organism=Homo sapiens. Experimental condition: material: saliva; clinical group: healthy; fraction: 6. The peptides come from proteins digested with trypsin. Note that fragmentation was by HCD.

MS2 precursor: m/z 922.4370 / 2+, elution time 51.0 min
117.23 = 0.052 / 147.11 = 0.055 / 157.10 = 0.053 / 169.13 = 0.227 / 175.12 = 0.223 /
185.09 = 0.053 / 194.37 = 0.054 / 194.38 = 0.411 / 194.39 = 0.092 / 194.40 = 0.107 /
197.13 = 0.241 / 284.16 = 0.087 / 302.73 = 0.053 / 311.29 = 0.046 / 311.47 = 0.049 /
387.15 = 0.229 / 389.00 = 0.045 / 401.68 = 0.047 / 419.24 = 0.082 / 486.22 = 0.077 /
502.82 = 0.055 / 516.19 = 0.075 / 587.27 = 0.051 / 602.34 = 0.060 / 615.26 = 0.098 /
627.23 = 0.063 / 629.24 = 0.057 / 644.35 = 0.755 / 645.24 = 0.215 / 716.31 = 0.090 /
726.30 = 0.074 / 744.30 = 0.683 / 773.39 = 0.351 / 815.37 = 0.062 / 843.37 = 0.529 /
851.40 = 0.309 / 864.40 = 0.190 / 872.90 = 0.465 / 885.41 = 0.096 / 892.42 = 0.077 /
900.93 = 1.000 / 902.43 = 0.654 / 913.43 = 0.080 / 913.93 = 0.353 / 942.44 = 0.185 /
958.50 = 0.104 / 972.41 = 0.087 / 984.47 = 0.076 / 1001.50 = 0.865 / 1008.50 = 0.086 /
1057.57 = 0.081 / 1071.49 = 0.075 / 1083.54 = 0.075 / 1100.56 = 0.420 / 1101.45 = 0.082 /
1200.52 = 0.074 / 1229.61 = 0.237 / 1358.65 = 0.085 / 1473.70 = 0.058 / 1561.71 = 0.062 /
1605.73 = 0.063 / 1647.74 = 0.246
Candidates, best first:
1) VPSSDEEVVEEPQSR(+0.98)R [95%]
Mods: citrullination on R15
Monoisotopic mass: 1842.8596 Da
Bonds covered: 12 of 15
Protein: 182 kDa tankyrase-1-binding protein (TNKS1BP1, Q9C0C2)
Taxon: Homo sapiens
Observed mass: 1842.859 Da
Residues the ladder does not order: S4-D5, P12-Q13, S14-R15
Identified fragments: internal PS-28 = 157.10, a(2) = 169.13, y(1) = 175.12, internal PS = 185.09, b(2) = 197.13, b(3) = 284.16, internal PSSD = 387.15, y(3) = 419.24, b(5) = 486.22, internal PSSDE = 516.19, a(6) = 587.27, b(6) = 615.26, y(5) = 644.35, internal PSSDEE = 645.24, a(7) = 716.31, b(7)-18 = 726.30, b(7) = 744.30, y(6) = 773.39, y(14)-18^2 = 815.37, b(8) = 843.37, y(15)-17^2 = 864.40, y(15)^2 = 872.90, y(7)-17 = 885.41, y(7) = 902.43, parent-18^2 = 913.43, b(9) = 942.44, y(8)-17 = 984.47, y(8) = 1001.50, b(10) = 1071.49, y(9)-17 = 1083.54, y(9) = 1100.56, b(11) = 1200.52, y(10) = 1229.61, y(11) = 1358.65, y(14) = 1647.74